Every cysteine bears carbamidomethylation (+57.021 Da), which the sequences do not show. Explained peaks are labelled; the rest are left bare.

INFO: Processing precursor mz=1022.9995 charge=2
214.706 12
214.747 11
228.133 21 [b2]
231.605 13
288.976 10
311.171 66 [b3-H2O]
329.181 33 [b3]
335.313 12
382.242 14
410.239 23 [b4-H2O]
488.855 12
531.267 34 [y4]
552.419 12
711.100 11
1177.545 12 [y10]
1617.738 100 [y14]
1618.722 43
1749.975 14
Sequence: GK(ac)TVPIDDSSETLEPVCR
Posterior probability: 0.85
Runners-up: anything else, probability 0.15
Mods: acetylation on K2
Chemical formula: C85H141N23O33S
Precursor mass error: +3.0 ppm
Intensity explained: 64%
Bonds covered: 5 of 17
Species: Homo sapiens
Measured neutral mass: 2043.984 Da
Order not fixed by the main ion series: G1-K2, P5-D8, S9-E14, P15-R18

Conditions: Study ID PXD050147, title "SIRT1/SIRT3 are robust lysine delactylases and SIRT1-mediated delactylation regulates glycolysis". The sample originates from Homo sapiens. Experimental condition: strain: HepG2; material: cells; health: hepatoblastoma; genotype: wild type; extract: lysine acetylation peptide enrichment (pan anti-Kac). The digesting enzyme was trypsin. For these measurements the instrument was Q Exactive HF and fragmentation was done by HCD.